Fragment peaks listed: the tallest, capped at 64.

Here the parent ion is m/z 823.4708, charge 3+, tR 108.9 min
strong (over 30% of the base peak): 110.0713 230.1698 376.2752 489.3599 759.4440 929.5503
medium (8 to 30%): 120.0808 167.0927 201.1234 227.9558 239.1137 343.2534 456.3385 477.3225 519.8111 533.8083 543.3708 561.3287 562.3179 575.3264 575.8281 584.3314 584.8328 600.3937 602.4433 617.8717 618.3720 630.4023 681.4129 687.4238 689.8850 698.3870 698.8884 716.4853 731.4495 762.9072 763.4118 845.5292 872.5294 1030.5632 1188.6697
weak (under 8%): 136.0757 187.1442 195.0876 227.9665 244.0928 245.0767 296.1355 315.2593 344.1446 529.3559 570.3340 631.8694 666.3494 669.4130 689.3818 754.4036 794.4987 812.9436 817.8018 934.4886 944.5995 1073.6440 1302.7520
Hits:
  [TMT6plex]-LLSSELGHTIDEVENLIK[TMT6plex] 0.99
PTMs: a TMT 6/10/11-plex tag on the N-terminus and a TMT 6/10/11-plex tag on K18
Elemental formula: C104[13C]8H188N24[15N]2O35
Theoretical neutral mass: 2467.3940 Da
Matched intensity: 76%
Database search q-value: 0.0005
Precursor neutral mass: 2467.391 Da
Fragment matches: 376.2752 y1 | 489.3599 y2 | 602.4433 y3 | 716.4853 y4 | 845.5292 y5 | 944.5995 y6 | 1073.6440 y7 | 1188.6697 y8 | 343.2534 b1 | 456.3385 b2 | 543.3708 b3 | 630.4023 b4 | 759.4440 b5 | 872.5294 b6 | 929.5503 b7 | 533.8083 b8^2 | 584.3314 b9^2 | 698.3870 b11^2 | 762.9072 b12^2 | 575.3264 b9-H2O^2 | 631.8694 b10-H2O^2 | 689.3818 b11-H2O^2 | 315.2593 a1 | 731.4495 a5 | 817.8018 parent-NH3^3 | 167.0927 int. GH-CO | 195.0876 int. GH | 201.1234 int. LS | 239.1137 int. HT | 244.0928 int. EN | 245.0767 int. DE | 296.1355 int. GHT | 344.1446 int. DEV | 110.0713 immonium H | 230.1698 cleaved tag | 575.8281 b9-H2O^2 13C | 584.8328 b9^2 13C | 689.8850 b11-H2O^2 13C | 698.8884 b11^2 13C | 763.4118 b12^2 13C

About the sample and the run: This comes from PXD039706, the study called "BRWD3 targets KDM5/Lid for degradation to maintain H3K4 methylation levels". The sample was sourced from Drosophila melanogaster. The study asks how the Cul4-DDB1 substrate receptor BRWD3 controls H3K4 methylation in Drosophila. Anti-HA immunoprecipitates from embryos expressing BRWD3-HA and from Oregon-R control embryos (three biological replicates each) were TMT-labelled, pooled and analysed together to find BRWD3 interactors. Digestion was done with trypsin. Measured on Orbitrap Fusion (HCD).